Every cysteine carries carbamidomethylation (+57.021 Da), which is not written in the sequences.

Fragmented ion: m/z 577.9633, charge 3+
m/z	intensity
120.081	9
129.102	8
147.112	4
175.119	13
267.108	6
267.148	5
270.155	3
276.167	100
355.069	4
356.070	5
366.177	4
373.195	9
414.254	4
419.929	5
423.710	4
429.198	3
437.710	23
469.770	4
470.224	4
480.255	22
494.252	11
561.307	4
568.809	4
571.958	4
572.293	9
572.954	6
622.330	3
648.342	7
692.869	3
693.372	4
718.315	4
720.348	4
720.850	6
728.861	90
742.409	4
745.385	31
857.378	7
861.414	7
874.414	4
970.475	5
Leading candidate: RRSESSGNLPSVADTR
Probability: 90%
Chemical formula: C68H118N26O27 | Precursor error: +1.2 ppm | Backbone bonds with an ion: 4 of 15 | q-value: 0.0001 | From protein: A-kinase anchor protein 1, mitochondrial (Akap1, O08715) | Taxon: Mus musculus | Observed mass: 1730.868 Da | Residues whose order the peaks leave open: R1-N8, P10-D14
Peak assignments: 276.17 y(2); 728.86 b(14)²⁺; 745.39 y(7); 437.71 b(8)²⁺; 175.12 y(1); 494.25 b(9)²⁺; 572.29 prec-NH3³⁺; 373.20 y(7)²⁺; 970.48 b(9)-NH3; 470.22 internal PSVAD; 874.41 b(8); 571.96 prec-H2O³⁺; 720.35 b(14)-NH3²⁺; 429.20 b(8)-NH3²⁺

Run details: Sample from Mus musculus. The protease used was trypsin. Precursors were fragmented using HCD; instrument: Q Exactive.